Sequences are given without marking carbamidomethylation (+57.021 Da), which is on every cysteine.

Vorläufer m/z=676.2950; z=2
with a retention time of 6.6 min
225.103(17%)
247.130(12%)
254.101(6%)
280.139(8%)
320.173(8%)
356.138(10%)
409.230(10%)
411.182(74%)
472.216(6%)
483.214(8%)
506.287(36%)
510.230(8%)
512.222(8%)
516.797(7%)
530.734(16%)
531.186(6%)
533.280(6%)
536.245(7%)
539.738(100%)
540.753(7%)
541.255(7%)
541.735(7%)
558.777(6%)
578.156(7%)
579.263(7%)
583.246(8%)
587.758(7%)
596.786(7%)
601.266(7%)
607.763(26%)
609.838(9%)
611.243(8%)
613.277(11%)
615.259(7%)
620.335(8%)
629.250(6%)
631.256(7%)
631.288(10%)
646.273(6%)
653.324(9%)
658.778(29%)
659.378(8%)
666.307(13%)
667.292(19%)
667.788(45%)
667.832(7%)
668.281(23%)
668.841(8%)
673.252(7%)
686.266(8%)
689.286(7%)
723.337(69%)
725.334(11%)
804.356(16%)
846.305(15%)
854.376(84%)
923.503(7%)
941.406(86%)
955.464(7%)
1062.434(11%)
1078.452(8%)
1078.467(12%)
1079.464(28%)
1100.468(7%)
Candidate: CLHSMGCPRPH (prob. 0.99)
Molecular formula: C54H86N20O15S3
Calculated mass: 1350.5744 Da
Explained intensity: 58%
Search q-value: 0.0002
Observed mass: 1350.575 Da
Ion assignments: [(539.738, "y9++"), (941.406, "y8"), (854.376, "y7"), (411.182, "b3"), (723.337, "y6"), (667.788, "p-NH3++"), (506.287, "y4"), (667.292, "p-H2O++"), (530.734, "y9-H2O++"), (846.305, "b7"), (666.307, "y5"), (1078.467, "y9"), (409.230, "y3"), (356.138, "int. HSM"), (686.266, "b6"), (611.243, "b5-H2O"), (587.758, "y10-NH3++"), (629.250, "b5")]

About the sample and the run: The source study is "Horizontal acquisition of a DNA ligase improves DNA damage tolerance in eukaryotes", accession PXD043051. The sample was obtained from Adineta vaga. Experimental condition: material: whole animal soluble protein extract. Protease used: trypsin. Spectra were acquired on timsTOF Pro.